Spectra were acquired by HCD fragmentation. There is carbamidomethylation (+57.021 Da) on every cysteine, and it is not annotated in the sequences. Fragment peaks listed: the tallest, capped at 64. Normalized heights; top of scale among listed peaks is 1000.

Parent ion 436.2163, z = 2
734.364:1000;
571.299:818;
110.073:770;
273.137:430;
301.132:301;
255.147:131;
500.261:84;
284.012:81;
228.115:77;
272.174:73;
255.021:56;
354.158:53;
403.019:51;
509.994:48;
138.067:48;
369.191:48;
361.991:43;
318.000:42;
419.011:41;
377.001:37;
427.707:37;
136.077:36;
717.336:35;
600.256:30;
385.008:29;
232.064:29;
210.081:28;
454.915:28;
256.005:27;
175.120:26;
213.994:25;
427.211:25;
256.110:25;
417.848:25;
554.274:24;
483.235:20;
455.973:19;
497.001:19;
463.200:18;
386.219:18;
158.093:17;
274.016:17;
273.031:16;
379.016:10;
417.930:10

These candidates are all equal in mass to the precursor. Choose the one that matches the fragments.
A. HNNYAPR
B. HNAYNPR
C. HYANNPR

Answer: C

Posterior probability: 99%
What each peak is: 734.36 y6, 571.30 y5, 110.07 Imm-H, 273.14 a2, 301.13 b2, 255.15 y2-17, 500.26 y4, 272.17 y2, 354.16 b3-18, 369.19 y3-17, 427.71 precursor-17^2, 136.08 Imm-Y, 717.34 y6-17, 600.26 b5, 175.12 y1, 427.21 precursor-18^2, 554.27 y5-17, 483.24 y4-17, 463.20 YANN internal, 386.22 y3, 158.09 y1-17